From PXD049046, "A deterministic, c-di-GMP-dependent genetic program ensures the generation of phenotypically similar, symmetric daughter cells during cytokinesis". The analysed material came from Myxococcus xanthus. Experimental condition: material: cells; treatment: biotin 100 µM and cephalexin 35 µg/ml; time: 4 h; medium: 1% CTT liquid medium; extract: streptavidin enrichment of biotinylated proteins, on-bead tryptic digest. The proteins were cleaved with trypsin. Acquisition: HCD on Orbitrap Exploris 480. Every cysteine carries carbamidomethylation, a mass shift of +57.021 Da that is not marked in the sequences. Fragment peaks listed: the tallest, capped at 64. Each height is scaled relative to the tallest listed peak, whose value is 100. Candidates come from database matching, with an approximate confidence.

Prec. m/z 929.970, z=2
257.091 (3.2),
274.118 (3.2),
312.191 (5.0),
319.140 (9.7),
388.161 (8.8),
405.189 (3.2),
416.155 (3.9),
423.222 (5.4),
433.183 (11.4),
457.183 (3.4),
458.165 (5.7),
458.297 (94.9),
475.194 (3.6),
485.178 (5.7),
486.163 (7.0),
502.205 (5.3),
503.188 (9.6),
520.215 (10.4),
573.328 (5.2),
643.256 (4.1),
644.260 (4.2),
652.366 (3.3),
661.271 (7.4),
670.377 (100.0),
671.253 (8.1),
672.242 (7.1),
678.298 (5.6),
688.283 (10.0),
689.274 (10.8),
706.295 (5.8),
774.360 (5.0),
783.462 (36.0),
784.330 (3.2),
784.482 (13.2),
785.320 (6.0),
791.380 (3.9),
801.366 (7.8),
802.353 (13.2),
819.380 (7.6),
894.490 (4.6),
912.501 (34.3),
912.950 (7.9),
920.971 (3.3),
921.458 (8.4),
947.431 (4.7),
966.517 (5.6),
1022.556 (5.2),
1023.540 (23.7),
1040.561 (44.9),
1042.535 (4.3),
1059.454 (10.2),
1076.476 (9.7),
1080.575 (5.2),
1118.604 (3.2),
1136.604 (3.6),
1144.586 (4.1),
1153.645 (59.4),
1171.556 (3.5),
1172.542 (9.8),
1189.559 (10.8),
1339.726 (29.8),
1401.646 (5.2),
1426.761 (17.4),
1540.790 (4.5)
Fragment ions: {"internal-SW": 274.118, "internal-PIT": 312.191, "b3+": 319.140, "internal-NSW": 388.161, "a4+": 405.189, "b4-NH3+": 416.155, "internal-LPDP": 423.222, "b4+": 433.183, "y4+": 458.297, "b5-H2O+": 502.205, "b5-NH3+": 503.188, "b5+": 520.215, "y5+": 573.328, "y6-H2O+": 652.366, "y6+": 670.377, "a6+": 678.298, "b6-H2O+": 688.283, "b6-NH3+": 689.274, "b6+": 706.295, "y7+": 783.462, "a7+": 791.380, "b7-H2O+": 801.366, "b7-NH3+": 802.353, "b7+": 819.380, "y8-H2O+": 894.490, "y8+": 912.501, "precursor-H2O++": 920.971, "precursor-NH3++": 921.458, "b8+": 947.431, "y9-H2O+": 1022.556, "y9-NH3+": 1023.540, "y9+": 1040.561, "b9-NH3+": 1059.454, "b9+": 1076.476, "y10+": 1153.645, "b10-H2O+": 1171.556, "b10-NH3+": 1172.542, "b10+": 1189.559, "y11+": 1339.726, "b12+": 1401.646, "y12+": 1426.761, "y13+": 1540.790}
ID: FGNNSWLQELPDPITK (confidence 0.99)
Mods: none; Share of listed intensity explained: 85%; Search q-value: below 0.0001; Observed mass: 1857.925 Da; Order taken from the database: F1-N3, P13-K16